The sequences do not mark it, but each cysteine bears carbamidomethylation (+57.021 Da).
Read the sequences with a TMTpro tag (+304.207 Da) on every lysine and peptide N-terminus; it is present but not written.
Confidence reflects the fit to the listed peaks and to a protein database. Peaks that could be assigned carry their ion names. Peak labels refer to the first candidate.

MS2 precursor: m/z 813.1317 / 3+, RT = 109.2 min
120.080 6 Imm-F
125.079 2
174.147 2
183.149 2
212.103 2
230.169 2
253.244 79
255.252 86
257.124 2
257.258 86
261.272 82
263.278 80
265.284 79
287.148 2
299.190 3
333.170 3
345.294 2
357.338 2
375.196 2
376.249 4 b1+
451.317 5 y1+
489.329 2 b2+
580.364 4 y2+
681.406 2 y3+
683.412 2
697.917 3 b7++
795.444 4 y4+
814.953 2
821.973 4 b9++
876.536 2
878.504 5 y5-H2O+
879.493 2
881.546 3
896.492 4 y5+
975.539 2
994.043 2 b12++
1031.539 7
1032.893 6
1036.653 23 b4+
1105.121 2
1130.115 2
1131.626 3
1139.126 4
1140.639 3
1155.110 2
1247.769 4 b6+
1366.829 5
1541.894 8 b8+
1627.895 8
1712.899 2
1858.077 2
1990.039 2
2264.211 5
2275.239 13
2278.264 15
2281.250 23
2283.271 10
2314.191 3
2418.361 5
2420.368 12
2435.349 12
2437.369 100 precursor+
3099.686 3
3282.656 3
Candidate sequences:
#1 ALKDPNFFTNTEK (confidence 90%)
Calculated mass: 2436.3834 Da
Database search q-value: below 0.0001
Order taken from the database: K3-D4, P5-N6

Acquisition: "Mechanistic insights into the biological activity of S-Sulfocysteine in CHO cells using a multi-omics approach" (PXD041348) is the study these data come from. Sample species: Cricetulus griseus. The sample: run type: fraction series; strain: CHO-K1 GS; material: cells; extract: tryptic peptides, high pH reversed-phase fraction; fraction: fraction 4. For digestion, trypsin was used. Note that the instrument was timsTOF Pro.